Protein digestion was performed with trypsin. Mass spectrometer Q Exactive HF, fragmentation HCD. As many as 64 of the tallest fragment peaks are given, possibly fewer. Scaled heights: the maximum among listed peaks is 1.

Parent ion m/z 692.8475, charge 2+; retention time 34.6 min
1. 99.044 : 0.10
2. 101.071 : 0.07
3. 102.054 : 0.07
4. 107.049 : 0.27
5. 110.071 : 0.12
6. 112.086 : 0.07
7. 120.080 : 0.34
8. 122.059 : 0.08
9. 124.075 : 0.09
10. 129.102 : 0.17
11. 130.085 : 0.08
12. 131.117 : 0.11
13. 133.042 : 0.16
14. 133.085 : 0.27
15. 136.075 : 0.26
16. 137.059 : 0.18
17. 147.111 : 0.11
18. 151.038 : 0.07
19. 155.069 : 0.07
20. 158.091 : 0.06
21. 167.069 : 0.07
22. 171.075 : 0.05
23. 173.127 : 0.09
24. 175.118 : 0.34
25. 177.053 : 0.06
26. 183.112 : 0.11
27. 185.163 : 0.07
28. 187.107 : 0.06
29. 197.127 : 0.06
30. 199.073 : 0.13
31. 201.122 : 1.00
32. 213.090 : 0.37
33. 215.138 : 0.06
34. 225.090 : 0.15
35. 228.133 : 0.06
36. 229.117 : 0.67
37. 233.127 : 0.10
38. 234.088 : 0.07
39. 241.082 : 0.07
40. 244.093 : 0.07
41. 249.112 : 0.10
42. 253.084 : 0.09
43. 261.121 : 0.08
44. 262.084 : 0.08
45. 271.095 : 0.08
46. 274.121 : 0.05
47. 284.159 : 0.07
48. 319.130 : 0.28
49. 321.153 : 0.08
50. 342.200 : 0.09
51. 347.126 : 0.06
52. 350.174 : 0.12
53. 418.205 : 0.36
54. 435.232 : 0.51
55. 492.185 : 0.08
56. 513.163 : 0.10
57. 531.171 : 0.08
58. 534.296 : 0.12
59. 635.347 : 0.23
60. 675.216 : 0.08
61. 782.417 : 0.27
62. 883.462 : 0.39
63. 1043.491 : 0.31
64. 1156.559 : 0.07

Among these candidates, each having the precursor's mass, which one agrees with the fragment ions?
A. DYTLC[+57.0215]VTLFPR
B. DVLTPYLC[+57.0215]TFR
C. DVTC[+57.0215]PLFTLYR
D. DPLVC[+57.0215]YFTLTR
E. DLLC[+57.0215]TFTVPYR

Answer E: DLLC[+57.0215]TFTVPYR. How many b and y ions match? 2 for A, 2 for B, 2 for C, 3 for D and 9 for E.

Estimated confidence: 99%
Peak labels:
- 175.118: y(1)+
- 435.232: y(3)+
- 534.296: y(4)+
- 635.347: y(5)+
- 782.417: y(6)+
- 883.462: y(7)+
- 1043.491: y(8)+
- 229.117: b(2)+
- 342.200: b(3)+
- 158.091: y(1)-NH3+
- 321.153: y(2)-NH3+
- 418.205: y(3)-NH3+
- 201.122: a(2)+
- 197.127: internal VP
- 233.127: internal PY-CO
- 234.088: internal C[+57.0215]T-CO
- 261.121: internal PY
- 262.084: internal C[+57.0215]T
- 274.121: internal LC[+57.0215]
- 112.086: imm. R-NH3
- 120.080: imm. F
- 133.042: imm. C(cam)
- 136.075: imm. Y